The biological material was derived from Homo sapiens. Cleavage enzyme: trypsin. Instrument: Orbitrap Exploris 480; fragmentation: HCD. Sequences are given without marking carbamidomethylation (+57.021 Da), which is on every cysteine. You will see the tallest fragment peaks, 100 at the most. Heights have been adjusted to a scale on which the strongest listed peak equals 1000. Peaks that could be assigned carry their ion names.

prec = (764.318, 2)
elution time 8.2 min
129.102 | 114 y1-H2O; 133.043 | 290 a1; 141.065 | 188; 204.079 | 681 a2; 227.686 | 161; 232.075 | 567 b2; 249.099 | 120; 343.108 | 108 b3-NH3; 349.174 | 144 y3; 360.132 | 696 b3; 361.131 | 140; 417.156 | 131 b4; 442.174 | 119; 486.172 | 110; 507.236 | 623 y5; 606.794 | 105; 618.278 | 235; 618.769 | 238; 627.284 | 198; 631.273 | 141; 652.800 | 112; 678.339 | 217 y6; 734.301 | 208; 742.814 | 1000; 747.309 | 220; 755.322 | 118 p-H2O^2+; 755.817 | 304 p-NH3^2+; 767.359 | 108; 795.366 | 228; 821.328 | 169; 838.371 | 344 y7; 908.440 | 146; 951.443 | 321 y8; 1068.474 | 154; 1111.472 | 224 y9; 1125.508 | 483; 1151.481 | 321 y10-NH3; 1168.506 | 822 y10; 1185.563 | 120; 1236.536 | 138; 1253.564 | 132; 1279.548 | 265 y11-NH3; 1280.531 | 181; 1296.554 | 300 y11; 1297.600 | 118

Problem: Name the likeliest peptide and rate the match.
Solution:
- CAQGCICK[Carbamyl]GTSDK: fairly high

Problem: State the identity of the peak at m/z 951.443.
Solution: m/z 951.443 is due to y8, that is, the last 8 residues (ICKGTSDK), charge 1+.

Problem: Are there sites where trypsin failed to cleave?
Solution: It has none.

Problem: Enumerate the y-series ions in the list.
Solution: y3, y5, y6, y7, y8, y9, y10 and y11.